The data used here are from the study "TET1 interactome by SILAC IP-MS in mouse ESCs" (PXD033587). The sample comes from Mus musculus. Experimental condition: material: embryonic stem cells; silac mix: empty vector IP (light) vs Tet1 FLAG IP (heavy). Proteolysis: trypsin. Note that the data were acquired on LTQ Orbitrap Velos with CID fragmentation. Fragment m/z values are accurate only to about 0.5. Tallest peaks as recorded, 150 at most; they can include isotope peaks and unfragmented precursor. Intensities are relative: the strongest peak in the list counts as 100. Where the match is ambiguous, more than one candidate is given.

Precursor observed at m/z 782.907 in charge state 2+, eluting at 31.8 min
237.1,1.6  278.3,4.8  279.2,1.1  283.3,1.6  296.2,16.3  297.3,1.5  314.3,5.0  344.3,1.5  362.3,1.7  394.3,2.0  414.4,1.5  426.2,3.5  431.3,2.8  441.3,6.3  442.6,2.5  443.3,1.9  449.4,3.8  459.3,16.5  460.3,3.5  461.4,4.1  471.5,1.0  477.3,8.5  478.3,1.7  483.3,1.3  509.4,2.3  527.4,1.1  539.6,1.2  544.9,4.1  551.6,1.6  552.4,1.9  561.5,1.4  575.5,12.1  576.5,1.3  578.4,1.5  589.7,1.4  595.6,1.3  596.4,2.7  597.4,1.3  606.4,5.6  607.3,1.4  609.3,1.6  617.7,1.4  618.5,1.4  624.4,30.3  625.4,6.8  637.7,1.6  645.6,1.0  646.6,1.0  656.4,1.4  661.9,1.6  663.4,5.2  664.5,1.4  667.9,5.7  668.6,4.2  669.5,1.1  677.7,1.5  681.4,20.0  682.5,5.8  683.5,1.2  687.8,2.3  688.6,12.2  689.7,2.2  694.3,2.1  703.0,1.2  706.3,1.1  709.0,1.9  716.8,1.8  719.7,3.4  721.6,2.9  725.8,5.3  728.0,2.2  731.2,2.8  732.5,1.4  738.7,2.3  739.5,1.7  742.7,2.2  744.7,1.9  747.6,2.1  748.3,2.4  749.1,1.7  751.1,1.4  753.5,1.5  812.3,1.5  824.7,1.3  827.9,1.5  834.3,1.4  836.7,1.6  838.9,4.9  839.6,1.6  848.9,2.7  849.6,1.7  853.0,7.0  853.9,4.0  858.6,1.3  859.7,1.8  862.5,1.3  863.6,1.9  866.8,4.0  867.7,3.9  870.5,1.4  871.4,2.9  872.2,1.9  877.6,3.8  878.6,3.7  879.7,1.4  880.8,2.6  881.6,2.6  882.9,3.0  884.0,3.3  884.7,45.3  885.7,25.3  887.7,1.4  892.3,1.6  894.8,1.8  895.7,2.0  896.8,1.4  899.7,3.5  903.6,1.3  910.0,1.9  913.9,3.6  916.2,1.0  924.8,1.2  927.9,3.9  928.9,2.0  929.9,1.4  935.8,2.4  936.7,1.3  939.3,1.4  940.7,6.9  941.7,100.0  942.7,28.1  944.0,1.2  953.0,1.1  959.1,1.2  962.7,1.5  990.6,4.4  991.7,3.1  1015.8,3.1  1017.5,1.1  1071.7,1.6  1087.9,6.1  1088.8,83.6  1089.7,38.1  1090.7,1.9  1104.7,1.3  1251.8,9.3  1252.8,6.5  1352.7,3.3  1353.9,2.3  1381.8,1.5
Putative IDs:
- DPTYFGPVLNYLR[Label:13C(6)15N(4)] 99%
Formula: C68[13C]6H107N13[15N]4O20; Monoisotopic mass: 1563.7961 Da; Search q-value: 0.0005; Protein match: BTB/POZ domain-containing protein KCTD5 (Kctd5, Q8VC57); Precursor neutral mass: 1563.799 Da; Residues whose order the peaks leave open: D1-T3, P7-V8, Y11-R13
Ion assignments:
y3	461.4
y4	575.5
y5	688.6
y7	884.7
y8	941.7
y9	1088.8
y10	1251.8
b3	314.3
b4	477.3
b5	624.4
b6	681.4
b8	877.6
b9	990.6
b3-H2O	296.2
b4-H2O	459.3
b5-H2O	606.4
b6-H2O	663.4
a4	449.4
a5	596.4
b4 isotope	478.3
y4 isotope	576.5
b5-H2O isotope	607.3
b5 isotope	625.4
b6-H2O isotope	664.5
b6 isotope	682.5
y5 isotope	689.7
y7 isotope	885.7
y8 isotope	942.7
b9 isotope	991.7
y9 isotope	1089.7
y10 isotope	1252.8